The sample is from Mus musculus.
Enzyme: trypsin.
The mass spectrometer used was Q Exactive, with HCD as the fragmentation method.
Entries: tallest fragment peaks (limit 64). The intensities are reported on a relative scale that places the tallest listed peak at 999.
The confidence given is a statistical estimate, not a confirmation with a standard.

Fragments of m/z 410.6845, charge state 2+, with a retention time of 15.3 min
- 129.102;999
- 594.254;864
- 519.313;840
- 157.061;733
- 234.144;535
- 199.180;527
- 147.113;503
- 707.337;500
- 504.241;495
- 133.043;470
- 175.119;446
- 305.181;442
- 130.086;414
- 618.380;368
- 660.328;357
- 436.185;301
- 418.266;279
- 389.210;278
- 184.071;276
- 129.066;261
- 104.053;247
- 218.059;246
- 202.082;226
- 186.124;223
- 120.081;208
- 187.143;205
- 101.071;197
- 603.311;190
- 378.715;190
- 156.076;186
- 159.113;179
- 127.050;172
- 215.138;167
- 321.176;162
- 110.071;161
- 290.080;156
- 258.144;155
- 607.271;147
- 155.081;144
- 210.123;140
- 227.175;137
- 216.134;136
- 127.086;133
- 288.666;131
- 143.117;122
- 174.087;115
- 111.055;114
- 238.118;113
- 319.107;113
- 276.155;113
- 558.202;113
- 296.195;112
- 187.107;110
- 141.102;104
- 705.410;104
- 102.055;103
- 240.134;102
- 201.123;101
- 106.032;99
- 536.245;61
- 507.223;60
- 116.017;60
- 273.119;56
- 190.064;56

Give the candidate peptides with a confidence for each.
C(cam)GVDVDR - 98%

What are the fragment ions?
y4 504.24, a1 133.04, y1 175.12, y6 660.33, y3 389.21, b2 218.06, y5 603.31, y2-NH3 273.12, a2 190.06